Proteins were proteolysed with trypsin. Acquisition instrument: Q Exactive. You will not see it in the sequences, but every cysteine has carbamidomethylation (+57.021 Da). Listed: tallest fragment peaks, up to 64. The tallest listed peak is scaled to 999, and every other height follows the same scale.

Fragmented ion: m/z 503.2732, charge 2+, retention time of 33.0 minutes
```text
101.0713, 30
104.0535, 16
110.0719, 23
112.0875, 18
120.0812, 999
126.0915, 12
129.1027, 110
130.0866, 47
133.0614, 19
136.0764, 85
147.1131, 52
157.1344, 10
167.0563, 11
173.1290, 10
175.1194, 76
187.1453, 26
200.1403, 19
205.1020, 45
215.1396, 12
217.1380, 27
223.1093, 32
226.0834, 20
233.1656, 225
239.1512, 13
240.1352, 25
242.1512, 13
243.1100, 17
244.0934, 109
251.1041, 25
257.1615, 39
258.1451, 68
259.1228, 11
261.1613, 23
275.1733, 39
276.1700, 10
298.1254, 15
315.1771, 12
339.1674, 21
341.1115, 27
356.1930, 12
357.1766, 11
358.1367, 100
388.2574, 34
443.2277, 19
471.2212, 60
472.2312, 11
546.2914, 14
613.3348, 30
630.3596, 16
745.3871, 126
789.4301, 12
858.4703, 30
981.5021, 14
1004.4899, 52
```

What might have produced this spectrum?
QINDFLQK
ID confidence: 99%
Close rivals: none found

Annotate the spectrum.
y1 (147.11), y2 (275.17), y3 (388.26), b2 (242.15), b3 (356.19), b4 (471.22), y1-H2O (129.10), y1-NH3 (130.09), y2-H2O (257.16), y2-NH3 (258.15), b3-NH3 (339.17), a1 (101.07), a4 (443.23), int. FL-CO (233.17), int. FL (261.16), imm F (120.08)

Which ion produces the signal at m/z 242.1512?
m/z 242.1512 corresponds to b2, i.e. the first 2 residues (QI), charge 1+.

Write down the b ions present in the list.
b2, b3 and b4.

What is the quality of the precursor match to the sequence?
The computed m/z is 503.2718; the error is therefore +2.7 ppm.